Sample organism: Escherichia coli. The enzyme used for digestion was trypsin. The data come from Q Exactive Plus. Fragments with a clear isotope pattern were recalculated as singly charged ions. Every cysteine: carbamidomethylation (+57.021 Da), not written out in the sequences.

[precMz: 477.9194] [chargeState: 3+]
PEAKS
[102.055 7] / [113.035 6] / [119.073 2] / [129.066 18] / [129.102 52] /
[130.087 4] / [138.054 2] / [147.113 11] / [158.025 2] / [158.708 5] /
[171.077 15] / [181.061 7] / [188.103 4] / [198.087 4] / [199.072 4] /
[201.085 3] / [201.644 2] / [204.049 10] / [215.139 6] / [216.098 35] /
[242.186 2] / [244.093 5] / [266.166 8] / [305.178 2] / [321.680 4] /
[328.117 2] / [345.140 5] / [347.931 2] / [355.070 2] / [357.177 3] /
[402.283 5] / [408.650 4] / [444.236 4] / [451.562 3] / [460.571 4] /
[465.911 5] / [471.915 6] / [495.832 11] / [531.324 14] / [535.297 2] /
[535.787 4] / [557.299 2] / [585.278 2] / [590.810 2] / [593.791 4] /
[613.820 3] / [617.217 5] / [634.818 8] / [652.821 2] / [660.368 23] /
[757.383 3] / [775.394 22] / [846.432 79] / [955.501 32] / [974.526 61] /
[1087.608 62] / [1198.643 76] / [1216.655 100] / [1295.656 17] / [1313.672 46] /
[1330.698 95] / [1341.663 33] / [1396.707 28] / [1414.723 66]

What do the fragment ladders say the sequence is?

Neutral precursor mass: 1430.736 Da, from m/z 477.9194 at charge 3+.

y fragments, read from the C-terminus, starting with one water and one proton (19.018):
y1 147.113: +128.095 = K
y3 402.283: +255.170 = a gap (could be R + V, in either order)
y4 531.324: +129.041 = E
y5 660.368: +129.044 = E
y6 775.394: +115.026 = D
y7 846.432: +71.038 = A
y8 974.526: +128.094 = K
y9 1087.608: +113.082 = L/I
y10 1216.655: +129.047 = E
y11 1330.698: +114.043 = N
From the last y ion up to MH+: 101.05 = T

The b ladder begins at 1.007 (a proton) and is read from the N-terminus:
b2 216.098: +215.091 = a gap (could be N + T, or Q + S, in either order)
b3 345.140: +129.042 = E

These steps get as far as TNELKADEE{255.170}K, leaving the gaps open. L is written for L/I.

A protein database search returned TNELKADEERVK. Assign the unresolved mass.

255.170: RV, 255.170 by calculation
Its calculated mass is 1430.737 Da, and the precursor gives 1430.736.

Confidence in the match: high, 99%
Peak identities: 102.055 immonium E, 129.102 y1-H2O, 130.087 y1-NH3, 147.113 y1, 188.103 a2, 198.087 b2-H2O, 199.072 b2-NH3, 201.644 y3++, 216.098 b2, 242.186 int LK, 244.093 int NE, 266.166 y4++, 321.680 y5-H2O++, 328.117 b3-NH3, 345.140 b3, 357.177 int NEL, 402.283 y3, 444.236 y11+++, 471.915 precursor-H2O+++, 531.324 y4, 585.278 b10-NH3++, 593.791 b10++, 660.368 y5, 757.383 y6-H2O, 775.394 y6, 846.432 y7, 974.526 y8, 1087.608 y9, 1198.643 y10-H2O, 1216.655 y10, 1313.672 y11-NH3, 1330.698 y11